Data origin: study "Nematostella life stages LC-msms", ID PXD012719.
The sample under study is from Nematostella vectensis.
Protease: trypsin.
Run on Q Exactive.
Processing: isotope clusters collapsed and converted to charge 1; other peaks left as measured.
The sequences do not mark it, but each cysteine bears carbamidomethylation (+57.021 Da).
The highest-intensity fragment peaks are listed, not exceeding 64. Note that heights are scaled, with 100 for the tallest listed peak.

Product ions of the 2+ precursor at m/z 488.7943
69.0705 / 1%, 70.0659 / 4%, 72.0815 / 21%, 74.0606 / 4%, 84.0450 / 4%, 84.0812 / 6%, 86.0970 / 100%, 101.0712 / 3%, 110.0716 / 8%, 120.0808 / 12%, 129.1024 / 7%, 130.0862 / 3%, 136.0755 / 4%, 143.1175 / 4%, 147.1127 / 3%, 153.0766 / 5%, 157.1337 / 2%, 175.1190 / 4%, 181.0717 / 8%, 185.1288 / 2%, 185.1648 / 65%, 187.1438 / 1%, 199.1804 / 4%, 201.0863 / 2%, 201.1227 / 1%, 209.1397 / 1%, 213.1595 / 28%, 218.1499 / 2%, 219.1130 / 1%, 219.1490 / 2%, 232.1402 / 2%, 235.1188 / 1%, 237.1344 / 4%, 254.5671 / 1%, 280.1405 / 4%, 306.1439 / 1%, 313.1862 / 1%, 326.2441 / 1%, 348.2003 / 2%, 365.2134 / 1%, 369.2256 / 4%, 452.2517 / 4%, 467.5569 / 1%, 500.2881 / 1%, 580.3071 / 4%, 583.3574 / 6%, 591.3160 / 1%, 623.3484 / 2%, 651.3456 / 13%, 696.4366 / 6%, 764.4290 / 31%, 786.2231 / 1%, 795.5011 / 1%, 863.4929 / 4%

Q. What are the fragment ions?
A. 147.1127: y1 | 218.1499: y2 | 365.2134: y3 | 452.2517: y4 | 580.3071: y5 | 651.3456: y6 | 764.4290: y7 | 863.4929: y8 | 213.1595: b2 | 326.2441: b3 | 129.1024: y1-H2O | 130.0862: y1-NH3 | 201.1227: y2-NH3 | 185.1648: a2 | 157.1337: int(LA-CO) | 185.1288: int(LA) | 219.1130: int(FA) | 306.1439: int(SFA) | 313.1862: int(LAQ) | 72.0815: immonium V | 84.0450: immonium Q-NH3 | 84.0812: immonium K-NH3 | 86.0970: immonium L/I | 101.0712: immonium Q | 120.0808: immonium F

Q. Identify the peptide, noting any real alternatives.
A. {"IVLAQSFAK": "almost certain, 99%"}

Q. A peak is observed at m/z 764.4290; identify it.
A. m/z 764.4290 is assigned as y7, that is, the last 7 residues (LAQSFAK), charge 1+.

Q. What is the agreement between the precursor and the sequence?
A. We calculate m/z 488.7949, so the error is -1.3 ppm.